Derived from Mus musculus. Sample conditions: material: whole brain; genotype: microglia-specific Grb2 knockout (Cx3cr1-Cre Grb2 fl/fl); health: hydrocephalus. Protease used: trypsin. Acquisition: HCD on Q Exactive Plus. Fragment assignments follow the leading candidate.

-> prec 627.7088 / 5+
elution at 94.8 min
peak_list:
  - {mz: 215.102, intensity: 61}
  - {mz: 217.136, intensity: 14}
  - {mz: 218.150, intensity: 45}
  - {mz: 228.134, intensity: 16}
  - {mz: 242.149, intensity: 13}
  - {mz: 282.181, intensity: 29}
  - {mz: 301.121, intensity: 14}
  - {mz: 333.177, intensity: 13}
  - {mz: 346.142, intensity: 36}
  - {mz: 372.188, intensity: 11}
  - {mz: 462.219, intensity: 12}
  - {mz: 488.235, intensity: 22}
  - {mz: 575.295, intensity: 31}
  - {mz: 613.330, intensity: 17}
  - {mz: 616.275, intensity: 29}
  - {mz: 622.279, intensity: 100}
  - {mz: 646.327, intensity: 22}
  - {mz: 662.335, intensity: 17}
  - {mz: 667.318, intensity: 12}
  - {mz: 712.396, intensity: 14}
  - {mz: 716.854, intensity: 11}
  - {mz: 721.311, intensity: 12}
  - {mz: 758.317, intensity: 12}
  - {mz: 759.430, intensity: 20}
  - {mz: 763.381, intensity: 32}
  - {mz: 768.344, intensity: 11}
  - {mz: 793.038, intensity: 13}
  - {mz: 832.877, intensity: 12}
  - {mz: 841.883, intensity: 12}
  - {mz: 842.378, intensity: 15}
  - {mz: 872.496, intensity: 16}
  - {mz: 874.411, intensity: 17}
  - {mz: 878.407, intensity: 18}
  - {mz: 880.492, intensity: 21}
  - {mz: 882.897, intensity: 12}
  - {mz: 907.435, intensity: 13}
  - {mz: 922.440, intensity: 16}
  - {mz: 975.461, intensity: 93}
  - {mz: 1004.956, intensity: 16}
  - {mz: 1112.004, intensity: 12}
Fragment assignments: 218.150 [y2 +AK] | 333.177 [y3 +D] | 462.219 [y4 +E] | 662.335 [y6 +SL] | 763.381 [y7 +T] | 878.407 [y8 +D] | 975.461 [y9 +P] | 488.235 [y9++] | 1112.004 [y20++] | 282.181 [b3-H2O] | 228.134 [int(VAG)] | 242.149 [int(AGL)] | 372.188 [int(AGKD)]
Top hit: VTVAGLAGKDPVQCSRDVM[+15.9949]ICPDTSLEDAK - strong
Formula: C130H220N36O47S3
Theoretical neutral mass: 3133.5094 Da
Mass error: -0.6 ppm
Backbone bonds with an ion: 8 of 29
From protein: Parkinson disease protein 7 homolog (Park7, Q99LX0)
Position in protein: 33-62